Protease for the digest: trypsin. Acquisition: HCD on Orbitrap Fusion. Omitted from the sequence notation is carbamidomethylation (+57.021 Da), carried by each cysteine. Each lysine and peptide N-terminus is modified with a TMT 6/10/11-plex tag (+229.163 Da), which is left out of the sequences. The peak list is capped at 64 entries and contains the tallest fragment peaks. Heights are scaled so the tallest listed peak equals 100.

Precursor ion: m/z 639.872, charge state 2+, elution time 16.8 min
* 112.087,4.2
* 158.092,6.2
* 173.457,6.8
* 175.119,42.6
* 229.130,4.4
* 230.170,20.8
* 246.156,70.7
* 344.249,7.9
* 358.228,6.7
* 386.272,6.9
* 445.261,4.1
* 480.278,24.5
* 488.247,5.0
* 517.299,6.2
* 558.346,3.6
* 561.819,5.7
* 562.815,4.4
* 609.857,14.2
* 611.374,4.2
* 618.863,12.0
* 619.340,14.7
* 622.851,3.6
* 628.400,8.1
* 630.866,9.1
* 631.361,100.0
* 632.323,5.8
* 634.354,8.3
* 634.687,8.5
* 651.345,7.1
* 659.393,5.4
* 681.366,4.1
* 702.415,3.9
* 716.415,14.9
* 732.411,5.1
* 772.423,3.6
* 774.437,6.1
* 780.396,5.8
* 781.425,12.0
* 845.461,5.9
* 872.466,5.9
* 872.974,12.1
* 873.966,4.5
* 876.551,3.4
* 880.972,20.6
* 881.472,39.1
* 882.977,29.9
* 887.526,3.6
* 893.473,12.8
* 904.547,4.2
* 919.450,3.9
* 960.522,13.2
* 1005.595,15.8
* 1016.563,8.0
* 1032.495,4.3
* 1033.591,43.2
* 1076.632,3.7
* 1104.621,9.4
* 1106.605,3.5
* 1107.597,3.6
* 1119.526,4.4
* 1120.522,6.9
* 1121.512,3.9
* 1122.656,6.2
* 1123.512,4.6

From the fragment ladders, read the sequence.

The precursor m/z of 639.872 at charge 2+ translates to a neutral mass of 1277.729 Da.

Series: y; read from: C-terminus; start: water plus a proton (19.018):
y1 175.119: +156.101 = R
y2 246.156: +71.037 = A
y? 651.345: +405.189 = a gap (residues unknown)
y? 780.396: +129.051 = E
y? 893.473: +113.077 = L/I
Between the last y ion and the whole peptide (MH+): 385.26 = R with the terminal +229.16

b series from the N-terminal end, starting value H+ (1.007):
b1 386.272: +385.265 = R with the terminal +229.16
b3 628.400: +242.128 = a gap that may be E + L/I (this step gives no order)
b5 904.547: +276.147 = a gap that may be L/I + Y (this step gives no order)
b6 1033.591: +129.044 = E
b7 1104.621: +71.030 = A
Subtracting water and the last b ion from MH+: 156.11 = R

Partial sequence: RLE[276.147 Da]EAR. L is written for L/I.

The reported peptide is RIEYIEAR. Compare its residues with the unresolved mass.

276.147 Da is YI, whose residues add up to 276.147.
The peptide's calculated mass is 1277.729 Da.

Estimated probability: 99%
Assigned peaks: 112.087 [imm(R-NH3)], 158.092 [y1-NH3+], 175.119 [y1+], 229.130 [y2-NH3+], 230.170 [tag ion], 246.156 [y2+], 386.272 [b1+], 517.299 [b6++], 611.374 [b3-NH3+], 628.400 [b3+], 630.866 [precursor-H2O++], 631.361 [precursor-NH3++], 651.345 [y5+], 774.437 [b4-NH3+], 780.396 [y6+], 876.551 [a5+], 887.526 [b5-NH3+], 893.473 [y7+], 904.547 [b5+], 1005.595 [a6+], 1016.563 [b6-NH3+], 1033.591 [b6+], 1076.632 [a7+], 1104.621 [b7+]
Likely co-fragmented peptide: QSLSSIDKNPSER, charge 3, m/z 640.36; its peaks: 445.261 [b2+], 488.247 [y4+], 558.346 [b3+], 732.411 [b5+], 960.522 [b7+]